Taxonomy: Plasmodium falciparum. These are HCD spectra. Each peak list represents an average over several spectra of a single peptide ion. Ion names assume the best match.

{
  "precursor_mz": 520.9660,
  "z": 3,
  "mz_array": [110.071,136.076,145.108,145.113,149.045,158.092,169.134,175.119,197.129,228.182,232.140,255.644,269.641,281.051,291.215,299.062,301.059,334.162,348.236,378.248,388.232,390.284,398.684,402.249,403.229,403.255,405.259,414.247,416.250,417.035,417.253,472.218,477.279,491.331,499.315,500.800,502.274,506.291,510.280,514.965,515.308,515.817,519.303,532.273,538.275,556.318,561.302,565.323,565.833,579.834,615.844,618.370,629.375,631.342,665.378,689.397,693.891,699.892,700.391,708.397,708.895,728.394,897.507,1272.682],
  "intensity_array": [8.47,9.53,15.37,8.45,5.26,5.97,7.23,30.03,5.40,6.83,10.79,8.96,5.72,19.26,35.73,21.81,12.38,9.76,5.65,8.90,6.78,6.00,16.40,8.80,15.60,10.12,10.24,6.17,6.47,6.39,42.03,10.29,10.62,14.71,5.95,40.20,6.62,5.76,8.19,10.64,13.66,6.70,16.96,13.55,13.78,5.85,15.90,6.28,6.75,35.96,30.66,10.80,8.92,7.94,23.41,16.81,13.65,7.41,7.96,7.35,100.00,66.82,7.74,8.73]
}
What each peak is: y1+ +R at 175.12; y3+ +VE at 403.23; y4+ +E at 532.27; y5+ +V at 631.34; y6+ +P at 728.39; y7++ +K[+144.1021] at 500.80; y8++ +E at 565.32; y9++ +T at 615.84; y10++ +V at 665.38; b1+ +[+144.1021]-S at 232.14; b4+ +VTE at 561.30; b5++ +K[+144.1021] at 417.25; b7++ +PV at 515.31; b8++ +E at 579.83; b9++ +V at 629.38; b10++ +E at 693.89; y1-NH3+ at 158.09; y8-H2O++ at 556.32; b3-H2O+ at 414.25; p-H2O+++ at 514.97; int PV-CO at 169.13; int PV at 197.13; int EK[+144.1021] at 402.25; intact tag at 145.11; b7++ isotope at 515.82; y8++ isotope at 565.83
Leading candidate: [+144.1021]-SVTEK[+144.1021]PVEVER (high)
Modifications: an iTRAQ 4-plex tag on the N-terminus and an iTRAQ 4-plex tag on K5
Chemical formula: C62[13C]6H117N17[15N]2O22
Matched intensity: 48%
Residues whose order the peaks leave open: none